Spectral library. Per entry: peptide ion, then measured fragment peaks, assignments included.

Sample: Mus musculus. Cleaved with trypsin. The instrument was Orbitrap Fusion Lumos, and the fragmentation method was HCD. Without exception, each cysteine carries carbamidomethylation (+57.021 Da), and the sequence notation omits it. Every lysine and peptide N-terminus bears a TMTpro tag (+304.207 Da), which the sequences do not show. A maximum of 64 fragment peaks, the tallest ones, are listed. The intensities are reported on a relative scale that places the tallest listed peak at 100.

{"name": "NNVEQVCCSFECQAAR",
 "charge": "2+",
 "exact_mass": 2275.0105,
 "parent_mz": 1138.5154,
 "peaks": [[1645.65, 31], [1644.67, 18, "y13"], [1620.44, 12], [1516.63, 18], [1387.55, 26, "y11"], [1327.06, 11], [1289.49, 50], [1288.49, 23, "y10"], [1227.66, 11], [1219.32, 11], [1148.58, 13, "b7"], [1130.50, 25], [1129.47, 12], [1121.59, 20], [1052.60, 15], [988.54, 33, "b6"], [969.43, 13], [889.47, 47, "b5"], [881.39, 10, "y7"], [861.48, 12, "a5"], [804.44, 11], [790.46, 10], [761.41, 31, "b4"], [734.32, 11, "y6"], [684.21, 13], [632.37, 38, "b3"], [605.28, 55, "y5"], [604.38, 38, "a3"], [533.30, 70, "b2"], [505.31, 20, "a2"], [460.23, 9], [445.25, 14, "y4"], [419.26, 54, "b1"], [391.26, 15, "a1"], [328.92, 9], [317.19, 10, "y3"], [246.16, 10, "y2"], [232.18, 17], [230.17, 27], [214.80, 8], [178.27, 9], [178.26, 100], [175.12, 41, "y1"], [174.20, 8], [158.09, 7, "y1-NH3"], [144.71, 8], [137.38, 7], [121.32, 7], [118.82, 8], [100.80, 5]]}
Posterior probability: 99%

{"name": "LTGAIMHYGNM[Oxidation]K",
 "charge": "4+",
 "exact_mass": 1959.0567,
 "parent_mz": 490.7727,
 "peaks": [[932.49, 10, "y5"], [891.53, 25, "b6"], [868.49, 18, "y5-CH4SO"], [851.46, 14], [769.42, 11, "y4"], [763.09, 17], [760.49, 26, "b5"], [739.41, 10], [705.42, 16, "y4-CH4SO"], [688.40, 11], [681.86, 18, "b10++"], [659.35, 7], [647.41, 63, "b4"], [629.39, 7, "b4-H2O"], [624.84, 10, "b9++"], [619.41, 15, "a4"], [606.83, 7], [600.80, 9, "y7++"], [600.09, 10], [599.84, 14], [596.33, 7, "b8++"], [592.28, 7, "y7-NH3++"], [576.37, 65, "b3"], [572.82, 16], [572.57, 24], [568.80, 6, "y7-CH4SO++"], [560.28, 10], [558.36, 10, "b3-H2O"], [555.06, 11], [554.81, 16], [535.28, 10, "y6++"], [519.35, 19, "b2"], [514.80, 13, "b7++"], [503.28, 12, "y6-CH4SO++"], [501.34, 11, "b2-H2O"], [494.76, 18], [494.28, 7], [451.32, 100, "y1"], [450.32, 6], [432.17, 12, "int. MHY"], [426.23, 6], [420.99, 6], [418.30, 73, "b1"], [390.30, 23, "a1"], [388.29, 23], [382.19, 13, "int. IMH"], [323.23, 19], [307.68, 6], [305.22, 67, "intact tag"], [301.13, 12, "int. HY"], [279.68, 9], [273.14, 10, "int. HY-CO"], [269.11, 35, "int. MH"], [267.68, 11], [255.06, 21], [252.08, 7], [251.17, 17], [241.11, 6, "int. MH-CO"], [230.17, 13], [195.66, 8], [136.08, 7, "Imm-Y"], [120.08, 25], [110.07, 70, "Imm-H"], [104.05, 6, "Imm-M"]]}
Posterior probability: 99%

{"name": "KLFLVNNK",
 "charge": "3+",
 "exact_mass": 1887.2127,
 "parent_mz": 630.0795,
 "peaks": [[1579.99, 20], [1578.00, 20], [1575.98, 28], [1573.97, 28], [1571.97, 7], [1567.96, 14], [1151.71, 13, "y7"], [1110.76, 8, "b4"], [1104.64, 8], [1103.64, 8], [1038.63, 12, "y6"], [953.63, 8], [891.56, 19, "y5"], [866.56, 91], [866.05, 72], [864.55, 33], [858.04, 12], [857.54, 8], [830.04, 11], [778.48, 33, "y4"], [737.52, 10, "b1"], [719.95, 8], [695.35, 11], [694.35, 10], [679.41, 45, "y3"], [669.93, 8], [662.43, 13, "b6++"], [632.37, 8], [624.41, 15, "precursor-NH3+++"], [605.42, 18, "b5++"], [598.39, 9], [596.39, 13], [592.34, 9], [580.36, 8], [565.36, 21, "y2"], [555.88, 44, "b4++"], [550.39, 10], [548.37, 9], [541.88, 17], [499.34, 48, "b3++"], [485.34, 12], [482.82, 10], [451.32, 90, "y1"], [440.28, 10], [425.80, 15, "b2++"], [418.30, 11], [411.81, 11], [388.29, 32], [381.21, 10], [369.26, 25, "b1++"], [355.26, 11], [323.23, 100], [305.21, 60, "intact tag"], [232.18, 11], [230.17, 62], [210.03, 10], [184.07, 8], [178.26, 27], [175.12, 16], [173.15, 7], [159.09, 25], [136.08, 21], [120.08, 25, "Imm-F"], [110.07, 66]]}
Posterior probability: 99%

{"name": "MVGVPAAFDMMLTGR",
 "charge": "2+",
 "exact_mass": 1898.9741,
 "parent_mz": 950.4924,
 "peaks": [[1746.07, 9], [1745.85, 43], [1744.81, 27], [1743.85, 19], [1743.07, 28], [1740.83, 27], [1740.06, 11], [1728.85, 8], [1727.83, 6], [1671.82, 10], [1596.79, 6], [1482.87, 14], [1481.87, 8], [1465.73, 25], [1369.79, 12], [1368.80, 7], [1366.67, 32], [1365.66, 11, "y13"], [1210.58, 82], [1209.58, 54, "y11"], [1037.64, 6], [877.39, 7], [764.31, 6], [717.47, 6], [708.42, 7], [708.35, 100, "y6"], [691.41, 62, "b4"], [663.42, 34, "a4"], [651.44, 8], [592.35, 63, "b3"], [577.31, 7, "y5"], [564.41, 6], [537.32, 21], [535.32, 29, "b2"], [531.38, 7], [521.29, 12], [520.29, 11], [507.33, 7, "a2"], [502.23, 29, "int. PAAFD"], [477.28, 7], [451.32, 20], [446.27, 7, "y4"], [436.26, 82, "b1"], [418.30, 29], [408.26, 32, "a1"], [394.14, 6, "int. FDM"], [390.30, 15], [370.14, 6], [333.19, 7, "y3"], [323.23, 7], [316.16, 7, "y3-NH3"], [305.21, 39, "intact tag"], [272.17, 5], [255.15, 6], [240.13, 11, "int. PAA"], [232.18, 8], [232.14, 5, "y2"], [230.17, 29], [178.26, 44], [175.12, 19, "y1"], [169.10, 9], [158.09, 10, "y1-NH3"], [120.08, 8, "Imm-F"], [112.09, 6, "Imm-R-NH3"]]}
Posterior probability: 99%

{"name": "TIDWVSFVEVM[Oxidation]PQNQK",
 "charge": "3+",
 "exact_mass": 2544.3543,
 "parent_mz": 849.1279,
 "peaks": [[1733.57, 8], [1381.73, 13, "b9"], [1259.24, 9], [1252.69, 9, "b8"], [1153.63, 14, "b7"], [1135.61, 19, "b7-H2O"], [1067.58, 9], [1065.57, 11, "y6"], [1006.55, 44, "b6"], [1001.58, 10], [988.54, 95, "b6-H2O"], [934.53, 37], [919.52, 76, "b5"], [918.53, 70, "y5"], [916.51, 9], [891.52, 8, "a5"], [883.50, 10], [820.46, 84, "b4"], [804.46, 14, "y4-NH3"], [792.46, 10, "a4"], [790.46, 13], [785.39, 12], [693.42, 43, "y3"], [676.39, 13, "y3-NH3"], [634.37, 100, "b3"], [622.86, 12], [579.38, 28, "y2"], [568.31, 25], [561.37, 8, "y2-H2O"], [526.61, 10], [519.35, 17, "b2"], [503.78, 22], [499.42, 7], [494.77, 61], [467.77, 14], [464.82, 8], [460.27, 32], [459.77, 24, "y5++"], [451.32, 72, "y1"], [451.26, 15, "y5-NH3++"], [418.30, 8], [410.73, 14], [406.26, 18, "b1"], [388.29, 16], [376.19, 11, "int. FVE"], [355.18, 10], [334.18, 19, "int. VSF"], [323.23, 8], [305.21, 17, "intact tag"], [281.54, 7], [247.14, 14, "int. FV"], [242.11, 9], [239.85, 7], [235.11, 20, "int. SF"], [230.17, 23], [229.12, 19, "int. ID"], [226.12, 14, "int. PQ"], [219.15, 12, "int. FV-CO"], [207.11, 9, "int. SF-CO"], [178.26, 86], [178.25, 14], [169.10, 9], [159.09, 29, "Imm-W"], [120.08, 100, "Imm-F"]]}
Posterior probability: 99%